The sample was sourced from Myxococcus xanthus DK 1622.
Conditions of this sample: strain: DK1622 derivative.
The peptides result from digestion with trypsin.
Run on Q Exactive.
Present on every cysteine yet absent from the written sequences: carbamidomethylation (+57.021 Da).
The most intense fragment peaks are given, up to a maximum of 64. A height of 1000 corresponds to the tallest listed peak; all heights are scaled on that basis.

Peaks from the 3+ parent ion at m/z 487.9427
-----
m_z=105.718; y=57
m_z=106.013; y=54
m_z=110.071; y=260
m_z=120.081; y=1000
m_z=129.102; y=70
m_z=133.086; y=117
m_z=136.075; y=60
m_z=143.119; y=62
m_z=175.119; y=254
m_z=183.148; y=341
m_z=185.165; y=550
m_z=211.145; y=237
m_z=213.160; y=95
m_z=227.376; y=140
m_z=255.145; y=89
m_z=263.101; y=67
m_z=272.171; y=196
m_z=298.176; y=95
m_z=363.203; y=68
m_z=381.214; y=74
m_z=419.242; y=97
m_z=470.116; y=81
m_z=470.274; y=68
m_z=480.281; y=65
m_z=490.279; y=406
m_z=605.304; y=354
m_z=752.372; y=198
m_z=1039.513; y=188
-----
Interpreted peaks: imm(F) = 120.081 | y1 = 175.119 | int. PL-CO = 183.148 | a2 = 185.165 | int. PL = 211.145 | b2 = 213.160 | y2-NH3 = 255.145 | int. FD = 263.101 | y2 = 272.171 | int. PLS = 298.176 | y3 = 419.242 | y4 = 490.279 | y5 = 605.304 | y6 = 752.372 | y9 = 1039.513
Sequences that fit: {"LVPLSTVFDAFPR": 0.99}
Mods: none
Monoisotopic mass: 1460.8028 Da
Mass error: +2.4 ppm
Matched intensity: 78%
Backbone bonds with an ion: 8 of 12
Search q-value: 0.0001
Residues whose order the peaks leave open: L1-V2, P3-L4, S5-V7